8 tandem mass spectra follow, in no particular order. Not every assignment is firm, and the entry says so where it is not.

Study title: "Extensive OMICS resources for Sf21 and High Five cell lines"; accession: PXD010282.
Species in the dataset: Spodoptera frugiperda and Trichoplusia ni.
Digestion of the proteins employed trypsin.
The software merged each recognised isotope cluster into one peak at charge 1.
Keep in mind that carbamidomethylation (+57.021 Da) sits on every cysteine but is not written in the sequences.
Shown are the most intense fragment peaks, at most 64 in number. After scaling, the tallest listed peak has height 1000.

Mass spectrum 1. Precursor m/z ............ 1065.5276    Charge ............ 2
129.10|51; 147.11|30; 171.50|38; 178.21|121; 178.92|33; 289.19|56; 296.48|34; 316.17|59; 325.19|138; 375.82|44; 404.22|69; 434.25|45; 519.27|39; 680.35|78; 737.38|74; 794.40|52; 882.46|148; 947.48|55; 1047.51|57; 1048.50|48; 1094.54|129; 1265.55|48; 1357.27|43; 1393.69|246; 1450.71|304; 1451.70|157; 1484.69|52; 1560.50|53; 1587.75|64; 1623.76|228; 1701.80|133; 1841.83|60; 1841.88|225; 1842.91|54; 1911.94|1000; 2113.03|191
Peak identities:
129.10,y1-H2O
147.11,y1
289.19,y3
316.17,b3
325.19,internal PIN
404.22,y4
519.27,internal PINHG
680.35,b6
737.38,b7
794.40,y15++
882.46,y8
947.48,y18-H2O++
1094.54,y10
1393.69,y13
1450.71,y14
1587.75,y15
1701.80,y16
1841.88,b17
1911.94,y18
Likeliest peptide: AFPINHGPTTPDTLLEDAAK plus a sodium ion in place of a proton (+21.982 Da), site not determined (prob. 90%)
Species: Trichoplusia ni

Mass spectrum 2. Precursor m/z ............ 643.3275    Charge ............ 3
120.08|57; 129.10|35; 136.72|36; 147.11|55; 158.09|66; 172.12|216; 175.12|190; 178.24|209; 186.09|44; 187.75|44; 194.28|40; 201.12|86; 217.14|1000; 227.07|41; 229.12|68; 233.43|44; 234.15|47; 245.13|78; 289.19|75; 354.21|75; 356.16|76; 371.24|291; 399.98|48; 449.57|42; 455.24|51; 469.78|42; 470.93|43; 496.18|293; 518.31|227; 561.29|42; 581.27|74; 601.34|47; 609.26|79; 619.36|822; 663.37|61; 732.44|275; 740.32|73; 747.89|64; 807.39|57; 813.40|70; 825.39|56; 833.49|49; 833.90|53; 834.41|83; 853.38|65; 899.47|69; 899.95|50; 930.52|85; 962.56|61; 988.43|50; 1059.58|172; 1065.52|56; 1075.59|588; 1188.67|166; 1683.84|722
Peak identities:
120.08,F immonium
158.09,y1-NH3
175.12,y1
201.12,internal IN[Deamidated]-CO
217.14,a2
229.12,internal IN[Deamidated]
245.13,b2
354.21,y3-NH3
371.24,y3
496.18,internal N[Deamidated]ENH
518.31,y4
601.34,y5-H2O
619.36,y5
663.37,y11++
732.44,y6
825.39,a7
833.49,y7
833.90,y14-NH3++
834.41,y14-NH3++ iso1
853.38,b7
1075.59,y9
1188.67,y10
1683.84,y14
Likeliest peptide: MIN[Deamidated]ENHINQTITFPVR (prob. 50%); else MINEN[Deamidated]HINQTITFPVR (prob. 45%)
Species: Trichoplusia ni

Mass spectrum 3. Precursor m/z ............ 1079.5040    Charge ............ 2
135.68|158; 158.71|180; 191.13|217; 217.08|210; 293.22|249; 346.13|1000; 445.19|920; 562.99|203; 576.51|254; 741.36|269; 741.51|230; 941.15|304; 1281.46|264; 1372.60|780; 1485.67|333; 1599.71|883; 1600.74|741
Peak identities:
217.08,b2
346.13,b3
445.19,b4
1372.60,y12
1599.71,y14
Likeliest peptide: TDEVINIDDDSIDLHEASR picked at isotope +1 (prob. 90%)
Mods: none; Intensity explained: 53%; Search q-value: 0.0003; Species: Trichoplusia ni; Order not fixed by the main ion series: T1-D2, N6-I7, D8-R19

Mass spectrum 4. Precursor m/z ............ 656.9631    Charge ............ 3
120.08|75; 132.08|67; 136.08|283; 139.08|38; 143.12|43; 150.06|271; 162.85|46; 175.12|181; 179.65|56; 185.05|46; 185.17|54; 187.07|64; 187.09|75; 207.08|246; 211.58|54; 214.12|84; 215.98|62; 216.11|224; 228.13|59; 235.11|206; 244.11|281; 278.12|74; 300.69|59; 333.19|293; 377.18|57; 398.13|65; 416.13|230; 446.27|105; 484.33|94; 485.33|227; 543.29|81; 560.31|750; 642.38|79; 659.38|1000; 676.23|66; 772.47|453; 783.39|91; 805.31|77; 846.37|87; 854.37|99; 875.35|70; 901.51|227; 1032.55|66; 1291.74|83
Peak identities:
136.08,Y immonium
175.12,y1
187.07,internal AD
214.12,internal VN
216.11,a2
244.11,b2
333.19,y3
446.27,y4
543.29,y5-NH3
560.31,y5
659.38,y6
676.23,b6-H2O
772.47,y7
901.51,y8
1032.55,y9
Likeliest peptide: GWYDN[Deamidated]GGADMEIVNISAR (prob. 90%)
Mods: deamidation on N5; Intensity explained: 60%; Order not fixed by the main ion series: G1-W2, Y3-D9, S16-A17

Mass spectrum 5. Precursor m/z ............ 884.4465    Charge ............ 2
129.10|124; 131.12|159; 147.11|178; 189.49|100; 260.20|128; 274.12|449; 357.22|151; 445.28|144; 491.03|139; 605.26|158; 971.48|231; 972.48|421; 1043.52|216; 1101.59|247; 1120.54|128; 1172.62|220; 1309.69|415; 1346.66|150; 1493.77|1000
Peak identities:
129.10,y1-H2O
147.11,y1
260.20,y2
274.12,b2
357.22,y3-NH3
445.28,y4
605.26,b11++
1101.59,y10
1172.62,y11
1309.69,y12
1493.77,y14
Likeliest peptide: LCPSHADSLNNLANIK picked at isotope +1 (prob. 99%)
Mods: only the fixed ones; Intensity explained: 68%; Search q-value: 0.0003; Order not fixed by the main ion series: L1-C2, P3-S4, D7-N11, A13-N14

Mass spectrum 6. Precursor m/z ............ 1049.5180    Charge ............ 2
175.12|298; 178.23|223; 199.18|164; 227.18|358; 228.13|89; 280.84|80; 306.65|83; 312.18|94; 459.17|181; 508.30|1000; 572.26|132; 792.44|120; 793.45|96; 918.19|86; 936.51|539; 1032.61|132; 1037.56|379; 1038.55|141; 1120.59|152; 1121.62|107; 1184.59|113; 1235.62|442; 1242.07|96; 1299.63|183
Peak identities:
175.12,y1
199.18,a2
227.18,b2
312.18,y2
459.17,internal LDDD
508.30,y4
792.44,y8
936.51,y10
1037.56,y11
1120.59,y12-CH4SO
1184.59,y12
1235.62,y13-CH4SO
1299.63,y13
Likeliest peptide: LLLDDDIDM[Oxidation]TGSAGGVPVHR picked at isotope +1 (prob. 90%)
Mods: oxidation on M9; Intensity explained: 76%; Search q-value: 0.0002; Species: Trichoplusia ni; Order not fixed by the main ion series: L3-I7, G11-S12, A13-V16, P17-V18

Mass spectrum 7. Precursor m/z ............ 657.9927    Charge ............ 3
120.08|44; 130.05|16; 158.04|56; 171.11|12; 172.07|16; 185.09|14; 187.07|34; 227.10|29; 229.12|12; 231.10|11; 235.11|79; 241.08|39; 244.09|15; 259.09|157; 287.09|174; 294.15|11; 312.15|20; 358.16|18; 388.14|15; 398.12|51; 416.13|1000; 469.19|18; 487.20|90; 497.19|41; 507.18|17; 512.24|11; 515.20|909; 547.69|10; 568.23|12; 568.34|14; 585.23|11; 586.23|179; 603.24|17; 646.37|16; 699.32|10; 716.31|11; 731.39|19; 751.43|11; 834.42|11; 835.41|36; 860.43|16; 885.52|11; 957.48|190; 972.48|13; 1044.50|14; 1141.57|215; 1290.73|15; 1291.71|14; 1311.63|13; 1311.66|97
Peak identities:
187.07,b2
585.23,b8-H2O
586.23,b8-H2O iso1
603.24,b8
716.31,b9
731.39,y5
860.43,y6
957.48,y7
1044.50,y8
1141.57,y9
Likeliest peptide: DASGGSAGLIPSPELQEWR picked at isotope +2 (prob. 90%)
Mods: none; Intensity explained: 18%; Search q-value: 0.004; Order not fixed by the main ion series: D1-A2, S3-G8, L15-R19

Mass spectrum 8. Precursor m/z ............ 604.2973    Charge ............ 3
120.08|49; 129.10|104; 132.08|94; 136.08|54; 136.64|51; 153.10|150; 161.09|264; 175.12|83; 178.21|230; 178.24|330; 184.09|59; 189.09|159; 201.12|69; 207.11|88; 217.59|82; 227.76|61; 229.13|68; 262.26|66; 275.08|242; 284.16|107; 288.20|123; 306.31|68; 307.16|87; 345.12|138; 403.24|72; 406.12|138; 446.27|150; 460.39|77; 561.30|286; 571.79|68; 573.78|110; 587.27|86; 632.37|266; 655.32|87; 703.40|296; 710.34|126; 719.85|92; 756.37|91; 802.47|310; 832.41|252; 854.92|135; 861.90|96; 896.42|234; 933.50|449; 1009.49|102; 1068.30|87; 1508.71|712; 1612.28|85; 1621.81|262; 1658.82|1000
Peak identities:
136.08,Y immonium
161.09,a2
175.12,y1
189.09,b2
284.16,b3-H2O
446.27,y4
561.30,y5
573.78,y10++
655.32,y11++
710.34,y12-H2O++
832.41,y8-CH4SO
854.92,y15++
896.42,y8
1009.49,y9
1508.71,y13
1621.81,y14
Likeliest peptide: TSLAQYHLTM[Oxidation]SDATVR picked at isotope +1 (prob. 99%)
Mods: oxidation on M10; Intensity explained: 37%; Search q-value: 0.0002; Order not fixed by the main ion series: A4-Q5, T9-S11, A13-V15